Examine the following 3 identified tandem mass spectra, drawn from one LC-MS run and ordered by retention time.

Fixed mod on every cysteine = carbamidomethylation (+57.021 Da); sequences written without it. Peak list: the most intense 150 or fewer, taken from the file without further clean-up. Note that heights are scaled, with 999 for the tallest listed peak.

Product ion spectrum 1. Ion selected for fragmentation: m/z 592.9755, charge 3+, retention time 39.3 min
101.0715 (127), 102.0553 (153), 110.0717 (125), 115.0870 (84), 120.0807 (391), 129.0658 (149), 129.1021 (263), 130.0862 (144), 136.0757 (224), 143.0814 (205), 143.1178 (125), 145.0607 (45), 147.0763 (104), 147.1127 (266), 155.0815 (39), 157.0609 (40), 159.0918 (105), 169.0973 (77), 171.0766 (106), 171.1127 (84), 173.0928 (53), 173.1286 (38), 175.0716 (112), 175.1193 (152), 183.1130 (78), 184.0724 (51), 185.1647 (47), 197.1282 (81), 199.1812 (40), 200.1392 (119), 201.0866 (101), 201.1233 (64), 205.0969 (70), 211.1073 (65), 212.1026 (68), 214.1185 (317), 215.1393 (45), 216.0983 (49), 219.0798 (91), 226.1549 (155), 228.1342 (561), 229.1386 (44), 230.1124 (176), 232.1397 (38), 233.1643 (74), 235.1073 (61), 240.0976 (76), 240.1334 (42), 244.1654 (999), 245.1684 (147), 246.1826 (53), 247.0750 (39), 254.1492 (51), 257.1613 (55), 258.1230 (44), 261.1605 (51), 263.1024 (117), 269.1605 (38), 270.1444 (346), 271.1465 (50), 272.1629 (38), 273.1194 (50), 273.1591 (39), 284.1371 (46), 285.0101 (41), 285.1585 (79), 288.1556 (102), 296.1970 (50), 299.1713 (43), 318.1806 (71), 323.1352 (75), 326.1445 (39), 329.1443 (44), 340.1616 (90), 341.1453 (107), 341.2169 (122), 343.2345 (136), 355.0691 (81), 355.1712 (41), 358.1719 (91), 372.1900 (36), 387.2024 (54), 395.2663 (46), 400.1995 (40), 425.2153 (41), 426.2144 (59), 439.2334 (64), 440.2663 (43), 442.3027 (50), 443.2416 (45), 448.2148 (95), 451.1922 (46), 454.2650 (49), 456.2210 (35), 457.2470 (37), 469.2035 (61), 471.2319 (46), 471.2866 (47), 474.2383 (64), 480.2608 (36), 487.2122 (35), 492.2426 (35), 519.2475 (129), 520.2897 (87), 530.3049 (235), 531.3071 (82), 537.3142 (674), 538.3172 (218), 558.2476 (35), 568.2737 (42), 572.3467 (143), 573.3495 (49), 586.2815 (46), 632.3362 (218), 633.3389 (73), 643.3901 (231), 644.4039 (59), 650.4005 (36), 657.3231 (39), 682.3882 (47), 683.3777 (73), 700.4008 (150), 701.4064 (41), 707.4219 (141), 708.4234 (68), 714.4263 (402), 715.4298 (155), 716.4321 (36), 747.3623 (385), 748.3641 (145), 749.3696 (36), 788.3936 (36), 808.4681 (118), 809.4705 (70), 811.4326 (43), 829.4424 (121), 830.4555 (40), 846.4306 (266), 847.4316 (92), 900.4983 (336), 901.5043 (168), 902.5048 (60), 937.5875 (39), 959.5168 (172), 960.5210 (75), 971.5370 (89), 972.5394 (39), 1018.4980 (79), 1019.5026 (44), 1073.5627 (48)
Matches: {"SSLFGLGSGAAEQTQVPK": "firm, 99%"}
Mods: none
Identified fragments: 101.0715 -> imm Q, 102.0553 -> imm E, 120.0807 -> imm F, 129.1021 -> y_1-H2O, 130.0862 -> y_1-NH3, 147.0763 -> a_2, 147.1127 -> y_1, 157.0609 -> b_2-H2O, 175.0716 -> b_2, 216.0983 -> int(SGA), 226.1549 -> y_2-H2O, 228.1342 -> int(GLG), 229.1386 -> int(GLG) isotope, 244.1654 -> y_2, 245.1684 -> y_2 isotope, 270.1444 -> b_3-H2O, 271.1465 -> b_3-H2O isotope, 273.1194 -> int(GSGA), 288.1556 -> b_3, 318.1806 -> int(LFG), 329.1443 -> int(AEQ), 340.1616 -> int(QTQ-H2O), 343.2345 -> y_3, 358.1719 -> int(QTQ), 454.2650 -> y_4-NH3, 474.2383 -> b_5-H2O, 487.2122 -> int(EQTQ), 492.2426 -> b_5, 572.3467 -> y_5, 573.3495 -> y_5 isotope, 682.3882 -> y_6-H2O, 683.3777 -> y_6-NH3, 700.4008 -> y_6, 701.4064 -> y_6 isotope, 788.3936 -> b_9-H2O, 811.4326 -> y_7-H2O, 829.4424 -> y_7

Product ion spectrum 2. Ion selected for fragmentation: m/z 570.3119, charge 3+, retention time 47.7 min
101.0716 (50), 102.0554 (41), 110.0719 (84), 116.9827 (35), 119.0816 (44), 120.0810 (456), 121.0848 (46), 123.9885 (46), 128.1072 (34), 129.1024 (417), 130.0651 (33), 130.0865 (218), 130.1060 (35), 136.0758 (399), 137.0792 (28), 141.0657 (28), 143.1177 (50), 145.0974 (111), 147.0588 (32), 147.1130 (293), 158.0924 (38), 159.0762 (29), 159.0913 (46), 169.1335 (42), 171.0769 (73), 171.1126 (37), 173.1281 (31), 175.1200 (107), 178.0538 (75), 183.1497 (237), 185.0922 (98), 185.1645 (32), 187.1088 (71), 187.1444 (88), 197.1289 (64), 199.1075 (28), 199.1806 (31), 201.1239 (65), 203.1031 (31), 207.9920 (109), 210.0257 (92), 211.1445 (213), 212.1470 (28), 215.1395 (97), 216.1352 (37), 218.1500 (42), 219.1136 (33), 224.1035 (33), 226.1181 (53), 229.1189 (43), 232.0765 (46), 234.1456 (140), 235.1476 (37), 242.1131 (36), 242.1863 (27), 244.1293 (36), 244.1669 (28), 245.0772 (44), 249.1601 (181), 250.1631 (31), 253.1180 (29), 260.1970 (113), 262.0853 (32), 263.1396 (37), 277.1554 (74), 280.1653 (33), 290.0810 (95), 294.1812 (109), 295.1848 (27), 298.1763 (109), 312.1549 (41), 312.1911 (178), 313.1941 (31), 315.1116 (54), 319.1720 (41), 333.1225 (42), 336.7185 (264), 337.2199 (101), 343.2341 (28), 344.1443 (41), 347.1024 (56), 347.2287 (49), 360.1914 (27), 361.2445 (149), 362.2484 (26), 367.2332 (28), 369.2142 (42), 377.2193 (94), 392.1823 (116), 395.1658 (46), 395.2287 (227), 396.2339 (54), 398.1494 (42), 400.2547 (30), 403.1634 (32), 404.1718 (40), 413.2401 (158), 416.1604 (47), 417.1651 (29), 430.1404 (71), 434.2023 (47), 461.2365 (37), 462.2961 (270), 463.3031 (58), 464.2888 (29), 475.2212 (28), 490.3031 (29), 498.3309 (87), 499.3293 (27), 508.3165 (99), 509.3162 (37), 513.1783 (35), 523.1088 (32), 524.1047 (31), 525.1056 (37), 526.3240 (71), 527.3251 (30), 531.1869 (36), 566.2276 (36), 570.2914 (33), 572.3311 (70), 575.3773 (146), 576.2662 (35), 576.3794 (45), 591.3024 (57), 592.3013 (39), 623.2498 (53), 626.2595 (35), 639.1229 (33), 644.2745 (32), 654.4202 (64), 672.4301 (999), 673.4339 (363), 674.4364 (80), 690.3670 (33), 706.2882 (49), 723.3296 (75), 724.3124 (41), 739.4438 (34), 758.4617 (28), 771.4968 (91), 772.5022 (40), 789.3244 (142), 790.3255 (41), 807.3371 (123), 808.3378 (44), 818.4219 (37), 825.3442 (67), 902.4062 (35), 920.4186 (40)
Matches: {"[Carbamyl]-YLDMGTTLVPLTTLK": "firm, 99%"}
Mods: carbamylation on the N-terminus
Identified fragments: 129.1024 -> y_1-H2O, 130.0865 -> y_1-NH3, 130.1060 -> y_1-H2O isotope, 136.0758 -> imm Y, 137.0792 -> imm Y isotope, 147.1130 -> y_1, 242.1863 -> y_2-H2O, 260.1970 -> y_2, 294.1812 -> int(PLT-H2O), 295.1848 -> int(PLT-H2O) isotope, 312.1911 -> int(PLT), 313.1941 -> int(PLT) isotope, 336.7185 -> y_6++, 337.2199 -> y_6++ isotope, 343.2341 -> y_3-H2O, 361.2445 -> y_3, 362.2484 -> y_3 isotope, 413.2401 -> int(PLTT), 462.2961 -> y_4, 463.3031 -> y_4 isotope, 526.3240 -> int(PLTTL), 527.3251 -> int(PLTTL) isotope, 566.2276 -> b_4, 575.3773 -> y_5, 576.3794 -> y_5 isotope, 623.2498 -> b_5, 654.4202 -> y_6-H2O, 672.4301 -> y_6, 673.4339 -> y_6 isotope, 674.4364 -> y_6 2nd isotope, 706.2882 -> b_6-H2O, 771.4968 -> y_7, 772.5022 -> y_7 isotope, 807.3371 -> b_7-H2O, 808.3378 -> b_7-H2O isotope, 825.3442 -> b_7, 920.4186 -> b_8-H2O

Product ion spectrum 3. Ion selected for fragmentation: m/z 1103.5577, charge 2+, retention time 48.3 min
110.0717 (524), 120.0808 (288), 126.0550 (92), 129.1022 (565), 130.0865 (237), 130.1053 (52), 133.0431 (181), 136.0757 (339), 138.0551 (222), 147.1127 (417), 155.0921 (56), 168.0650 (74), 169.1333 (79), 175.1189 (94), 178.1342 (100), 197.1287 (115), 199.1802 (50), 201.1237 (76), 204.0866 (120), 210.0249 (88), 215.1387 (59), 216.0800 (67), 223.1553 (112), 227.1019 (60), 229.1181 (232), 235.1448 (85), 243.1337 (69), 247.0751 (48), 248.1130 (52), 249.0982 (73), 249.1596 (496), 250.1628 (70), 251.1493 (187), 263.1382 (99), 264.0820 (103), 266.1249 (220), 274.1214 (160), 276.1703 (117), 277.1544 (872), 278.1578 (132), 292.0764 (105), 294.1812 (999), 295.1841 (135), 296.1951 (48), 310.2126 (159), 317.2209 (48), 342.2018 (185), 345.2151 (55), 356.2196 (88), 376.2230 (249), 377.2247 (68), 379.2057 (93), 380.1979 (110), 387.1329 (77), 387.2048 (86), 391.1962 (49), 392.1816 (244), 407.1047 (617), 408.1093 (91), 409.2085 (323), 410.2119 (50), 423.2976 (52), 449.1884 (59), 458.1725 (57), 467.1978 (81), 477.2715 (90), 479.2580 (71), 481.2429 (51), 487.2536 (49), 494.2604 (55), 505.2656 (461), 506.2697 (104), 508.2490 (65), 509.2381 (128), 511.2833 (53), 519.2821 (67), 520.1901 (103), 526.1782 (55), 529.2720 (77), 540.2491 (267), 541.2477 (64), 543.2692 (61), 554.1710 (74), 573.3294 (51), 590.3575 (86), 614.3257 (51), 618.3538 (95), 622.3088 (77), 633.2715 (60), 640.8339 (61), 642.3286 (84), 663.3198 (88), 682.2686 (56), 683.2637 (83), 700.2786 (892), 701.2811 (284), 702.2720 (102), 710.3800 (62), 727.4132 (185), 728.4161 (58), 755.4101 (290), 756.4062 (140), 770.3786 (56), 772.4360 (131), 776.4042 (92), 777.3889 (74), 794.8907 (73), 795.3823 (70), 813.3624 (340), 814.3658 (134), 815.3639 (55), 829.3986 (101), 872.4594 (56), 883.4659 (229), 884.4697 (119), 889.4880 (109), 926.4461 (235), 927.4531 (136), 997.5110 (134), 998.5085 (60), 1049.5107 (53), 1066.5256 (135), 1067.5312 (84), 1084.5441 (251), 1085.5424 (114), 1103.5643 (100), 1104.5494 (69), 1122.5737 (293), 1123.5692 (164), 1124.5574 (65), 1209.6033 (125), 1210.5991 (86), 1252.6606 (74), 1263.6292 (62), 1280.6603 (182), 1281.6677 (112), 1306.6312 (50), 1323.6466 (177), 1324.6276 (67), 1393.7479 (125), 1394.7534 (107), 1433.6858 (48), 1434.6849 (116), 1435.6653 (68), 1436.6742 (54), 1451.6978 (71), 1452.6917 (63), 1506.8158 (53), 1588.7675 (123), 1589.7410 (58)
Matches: {"IYVELHQNSPVLICMDFK": "firm, 99%"}
Mods: only the fixed ones
Identified fragments: 110.0717 -> imm H, 120.0808 -> imm F, 129.1022 -> y_1-H2O, 130.0865 -> y_1-NH3, 130.1053 -> y_1-H2O isotope, 133.0431 -> imm C(cam), 136.0757 -> imm Y, 147.1127 -> y_1, 169.1333 -> int(PV-CO), 197.1287 -> int(PV), 201.1237 -> int(VE-CO), 215.1387 -> int(EL-CO), 223.1553 -> int(LH-CO), 229.1181 -> int(VE), 235.1448 -> int(YV-CO), 243.1337 -> int(EL), 247.0751 -> int(MD), 249.1596 -> a_2, 250.1628 -> a_2 isotope, 251.1493 -> int(LH), 263.1382 -> int(YV), 264.0820 -> int(CM-CO), 266.1249 -> int(HQ), 274.1214 -> int(IC), 276.1703 -> y_2-H2O, 277.1544 -> b_2, 278.1578 -> b_2 isotope, 292.0764 -> int(CM), 294.1812 -> y_2, 295.1841 -> y_2 isotope, 310.2126 -> int(PVL), 342.2018 -> int(VEL), 376.2230 -> b_3, 377.2247 -> b_3 isotope, 379.2057 -> int(LHQ), 387.2048 -> int(LIC), 391.1962 -> y_3-H2O, 392.1816 -> y_3-NH3, 407.1047 -> int(CMD), 408.1093 -> int(CMD) isotope, 409.2085 -> y_3, 410.2119 -> y_3 isotope, 423.2976 -> int(PVLI), 467.1978 -> int(HQNS), 477.2715 -> a_4, 479.2580 -> int(VELH), 487.2536 -> b_4-H2O, 505.2656 -> b_4, 506.2697 -> b_4 isotope, 508.2490 -> int(ELHQ), 520.1901 -> int(ICMD), 540.2491 -> y_4, 541.2477 -> y_4 isotope, 554.1710 -> int(CMDF), 590.3575 -> a_5, 618.3538 -> b_5, 640.8339 -> b_11++, 682.2686 -> y_5-H2O, 700.2786 -> y_5, 701.2811 -> y_5 isotope, 727.4132 -> a_6, 728.4161 -> a_6 isotope, 755.4101 -> b_6, 794.8907 -> y_13++, 813.3624 -> y_6, 814.3658 -> y_6 isotope, 815.3639 -> y_6 2nd isotope, 883.4659 -> b_7, 884.4697 -> b_7 isotope, 926.4461 -> y_7, 927.4531 -> y_7 isotope, 997.5110 -> b_8, 998.5085 -> b_8 isotope, 1066.5256 -> b_9-H2O, 1067.5312 -> b_9-H2O isotope, 1084.5441 -> b_9, 1085.5424 -> b_9 isotope, 1122.5737 -> y_9, 1123.5692 -> y_9 isotope, 1209.6033 -> y_10, 1210.5991 -> y_10 isotope, 1252.6606 -> a_11, 1263.6292 -> b_11-NH3, 1280.6603 -> b_11, 1281.6677 -> b_11 isotope, 1323.6466 -> y_11, 1393.7479 -> b_12, 1394.7534 -> b_12 isotope, 1433.6858 -> y_12-H2O, 1434.6849 -> y_12-NH3, 1451.6978 -> y_12, 1452.6917 -> y_12 isotope, 1588.7675 -> y_13

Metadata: In terms of species, the sample is from Homo sapiens. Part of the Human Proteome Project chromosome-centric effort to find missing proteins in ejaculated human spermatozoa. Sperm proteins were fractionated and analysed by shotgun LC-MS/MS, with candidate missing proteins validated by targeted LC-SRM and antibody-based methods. Sample conditions: material: ejaculated spermatozoa. The peptides come from proteins digested with trypsin. Fragmentation technique: HCD.